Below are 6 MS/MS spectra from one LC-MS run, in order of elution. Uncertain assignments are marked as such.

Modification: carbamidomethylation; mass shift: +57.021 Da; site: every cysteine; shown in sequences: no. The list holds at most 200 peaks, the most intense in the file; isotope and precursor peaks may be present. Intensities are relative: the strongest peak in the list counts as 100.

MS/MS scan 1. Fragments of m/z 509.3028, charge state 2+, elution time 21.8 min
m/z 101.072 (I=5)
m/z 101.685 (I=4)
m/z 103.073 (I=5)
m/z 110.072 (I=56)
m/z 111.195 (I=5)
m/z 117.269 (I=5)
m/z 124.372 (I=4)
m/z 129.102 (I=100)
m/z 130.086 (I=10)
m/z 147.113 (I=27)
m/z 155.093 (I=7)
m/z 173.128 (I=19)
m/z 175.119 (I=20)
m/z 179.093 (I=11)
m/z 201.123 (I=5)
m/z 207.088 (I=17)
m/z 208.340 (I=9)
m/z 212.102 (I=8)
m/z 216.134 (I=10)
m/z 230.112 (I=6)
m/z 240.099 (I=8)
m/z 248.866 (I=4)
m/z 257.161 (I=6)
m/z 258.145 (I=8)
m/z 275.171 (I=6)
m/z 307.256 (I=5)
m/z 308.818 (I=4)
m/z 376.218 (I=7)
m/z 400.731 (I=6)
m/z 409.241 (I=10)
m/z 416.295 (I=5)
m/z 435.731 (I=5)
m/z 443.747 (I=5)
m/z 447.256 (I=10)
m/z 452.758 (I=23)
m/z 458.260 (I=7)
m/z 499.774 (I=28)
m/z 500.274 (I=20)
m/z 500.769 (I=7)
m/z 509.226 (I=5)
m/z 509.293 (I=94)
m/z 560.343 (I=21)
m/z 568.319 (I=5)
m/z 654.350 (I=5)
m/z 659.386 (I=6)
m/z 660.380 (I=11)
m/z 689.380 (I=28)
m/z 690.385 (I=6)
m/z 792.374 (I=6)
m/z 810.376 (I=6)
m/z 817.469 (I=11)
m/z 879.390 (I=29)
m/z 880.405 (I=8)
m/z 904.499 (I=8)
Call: LSKEIATQK, 0.99
Monoisotopic mass: 1016.5866 Da | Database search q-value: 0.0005 | Species: Homo sapiens
Matched peaks:
129.10  y1-H2O
689.38  y6
147.11  y1
452.76  y8 2+
560.34  y5
173.13  a2
817.47  y7
130.09  y1-NH3
447.26  y4
409.24  y7 2+
258.15  y2-NH3
904.50  y8
458.26  b4
376.22  y3
690.39  y6 13C
275.17  y2
400.73  y7-NH3 2+
257.16  y2-H2O
201.12  b2
101.07  imm Q
443.75  y8-H2O 2+

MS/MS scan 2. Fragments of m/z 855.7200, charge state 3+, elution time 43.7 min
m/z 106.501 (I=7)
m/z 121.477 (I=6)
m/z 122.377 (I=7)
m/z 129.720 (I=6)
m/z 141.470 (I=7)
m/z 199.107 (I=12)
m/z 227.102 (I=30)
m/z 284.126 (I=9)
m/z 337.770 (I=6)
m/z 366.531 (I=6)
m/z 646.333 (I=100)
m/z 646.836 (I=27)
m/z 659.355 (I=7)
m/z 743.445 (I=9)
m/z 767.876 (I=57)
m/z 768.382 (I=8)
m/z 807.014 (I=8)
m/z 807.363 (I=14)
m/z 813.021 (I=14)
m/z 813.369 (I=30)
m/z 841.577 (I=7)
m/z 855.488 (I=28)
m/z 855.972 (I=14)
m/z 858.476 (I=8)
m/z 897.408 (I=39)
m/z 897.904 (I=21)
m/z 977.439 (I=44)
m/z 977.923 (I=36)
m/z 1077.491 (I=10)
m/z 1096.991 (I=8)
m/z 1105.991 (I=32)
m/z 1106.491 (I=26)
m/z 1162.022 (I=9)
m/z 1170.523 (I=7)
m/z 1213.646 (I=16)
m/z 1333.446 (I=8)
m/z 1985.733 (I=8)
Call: GAPEGTVCGSDGADYPGECQLLRR, 0.90
Monoisotopic mass: 2564.1384 Da | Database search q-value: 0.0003 | Species: Homo sapiens
Matched peaks:
646.33  y10 2+
767.88  y13 2+
977.44  y17 2+
897.41  y16 2+
1105.99  y20 2+
227.10  int(PE)
646.84  y10 2+ 13C
1106.49  y20 2+ 13C
897.90  y16 2+ 13C
199.11  int(PE-CO)
1077.49  y19 2+
284.13  int(PEG)
768.38  y13 2+ 13C
1096.99  y20-H2O 2+
1170.52  y21 2+

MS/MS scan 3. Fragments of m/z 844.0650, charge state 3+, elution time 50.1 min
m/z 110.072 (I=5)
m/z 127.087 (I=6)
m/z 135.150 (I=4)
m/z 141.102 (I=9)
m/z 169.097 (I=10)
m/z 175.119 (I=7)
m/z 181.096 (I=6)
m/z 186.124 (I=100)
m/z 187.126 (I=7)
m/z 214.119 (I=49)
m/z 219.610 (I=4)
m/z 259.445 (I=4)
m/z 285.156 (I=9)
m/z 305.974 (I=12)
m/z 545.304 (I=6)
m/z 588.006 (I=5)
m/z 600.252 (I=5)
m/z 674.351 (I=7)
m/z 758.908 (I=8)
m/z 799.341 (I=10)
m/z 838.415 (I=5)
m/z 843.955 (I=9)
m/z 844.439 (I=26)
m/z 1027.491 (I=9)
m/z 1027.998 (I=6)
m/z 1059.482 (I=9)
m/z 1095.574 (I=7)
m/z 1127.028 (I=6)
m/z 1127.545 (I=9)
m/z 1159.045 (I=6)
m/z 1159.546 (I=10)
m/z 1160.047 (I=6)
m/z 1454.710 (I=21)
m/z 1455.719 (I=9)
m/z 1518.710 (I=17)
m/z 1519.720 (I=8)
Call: NVAQYNANHPDFPM[Oxidation]QIEQLER, 0.90
Monoisotopic mass: 2529.1707 Da | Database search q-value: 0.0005 | Species: Homo sapiens
Matched peaks:
186.12  a2
214.12  b2
1518.71  y12
799.34  b14-H2O 2+
1159.55  y19 2+ 13C
1059.48  y17 2+
285.16  b3
1027.49  y17-CH4SO 2+
1519.72  y12 13C
1095.57  y9-CH4SO
175.12  y1
674.35  y5
187.13  a2 13C
1160.05  y19 2+ 13C2
1159.05  y19 2+
545.30  y4
1028.00  y17-CH4SO 2+ 13C
110.07  imm H

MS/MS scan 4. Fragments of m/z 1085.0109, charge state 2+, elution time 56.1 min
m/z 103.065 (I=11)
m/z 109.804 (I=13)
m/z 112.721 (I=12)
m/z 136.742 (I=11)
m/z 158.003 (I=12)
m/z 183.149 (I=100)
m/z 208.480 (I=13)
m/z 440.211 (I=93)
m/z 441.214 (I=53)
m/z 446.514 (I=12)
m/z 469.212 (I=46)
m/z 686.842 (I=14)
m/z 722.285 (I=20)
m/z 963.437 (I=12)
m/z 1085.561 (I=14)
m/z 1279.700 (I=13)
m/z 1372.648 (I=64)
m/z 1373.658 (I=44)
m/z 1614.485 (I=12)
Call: [Gln->pyro-Glu]-QM[Oxidation]PIGGDVPALQLQYDHCK, 0.60
Matched peaks:
440.21  int(PIGGD)
1372.65  y11
441.21  a4
469.21  b4
1373.66  y11 13C
722.29  y5
686.84  y11 2+
963.44  y7

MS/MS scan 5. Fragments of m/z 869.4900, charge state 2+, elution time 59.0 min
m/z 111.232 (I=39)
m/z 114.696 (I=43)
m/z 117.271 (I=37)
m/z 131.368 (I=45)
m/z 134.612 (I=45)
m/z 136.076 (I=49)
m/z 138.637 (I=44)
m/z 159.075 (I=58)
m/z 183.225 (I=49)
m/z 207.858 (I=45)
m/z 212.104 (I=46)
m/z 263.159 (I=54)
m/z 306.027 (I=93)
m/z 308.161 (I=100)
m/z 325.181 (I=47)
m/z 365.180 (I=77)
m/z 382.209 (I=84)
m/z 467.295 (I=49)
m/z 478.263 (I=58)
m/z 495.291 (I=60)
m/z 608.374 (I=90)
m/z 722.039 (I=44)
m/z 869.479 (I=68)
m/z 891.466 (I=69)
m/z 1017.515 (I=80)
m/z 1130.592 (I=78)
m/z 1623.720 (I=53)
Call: NPLGLIIALDENKEAK, 0.90
Monoisotopic mass: 1736.9672 Da | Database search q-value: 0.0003 | Species: Homo sapiens
Matched peaks:
308.16  b3-NH3
608.37  b6
382.21  b4
1017.52  y9
1130.59  y10
365.18  b4-NH3
495.29  b5
478.26  b5-NH3
467.30  a5
325.18  b3
212.10  b2

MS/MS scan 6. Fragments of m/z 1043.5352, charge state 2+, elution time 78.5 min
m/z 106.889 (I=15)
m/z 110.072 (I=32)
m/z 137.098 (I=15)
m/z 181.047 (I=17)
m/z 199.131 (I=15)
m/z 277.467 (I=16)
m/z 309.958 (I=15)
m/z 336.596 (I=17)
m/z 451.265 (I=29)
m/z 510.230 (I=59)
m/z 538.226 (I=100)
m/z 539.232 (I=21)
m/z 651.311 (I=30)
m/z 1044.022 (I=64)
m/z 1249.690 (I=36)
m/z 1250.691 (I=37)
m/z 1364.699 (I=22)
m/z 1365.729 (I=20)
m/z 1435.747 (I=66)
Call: [Gln->pyro-Glu]-QSTTHLADGPFAVLVDYIR, 0.90
Monoisotopic mass: 2085.0531 Da | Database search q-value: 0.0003 | Species: Homo sapiens
Matched peaks:
538.23  b5
1435.75  y13
510.23  a5
1250.69  y11 13C
1249.69  y11
110.07  imm H
651.31  b6
451.27  y3
1364.70  y12
539.23  b5 13C

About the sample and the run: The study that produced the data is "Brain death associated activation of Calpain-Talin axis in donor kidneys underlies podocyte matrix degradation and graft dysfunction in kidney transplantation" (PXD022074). The sample was prepared from Homo sapiens. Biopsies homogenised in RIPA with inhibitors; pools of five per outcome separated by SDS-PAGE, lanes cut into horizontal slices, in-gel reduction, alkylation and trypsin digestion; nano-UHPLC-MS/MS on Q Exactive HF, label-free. The sample: run type: fraction series; material: kidney cortex biopsy, pooled; fraction: gel slice 03. The enzyme used for digestion was trypsin. Acquisition was done on Q Exactive HF.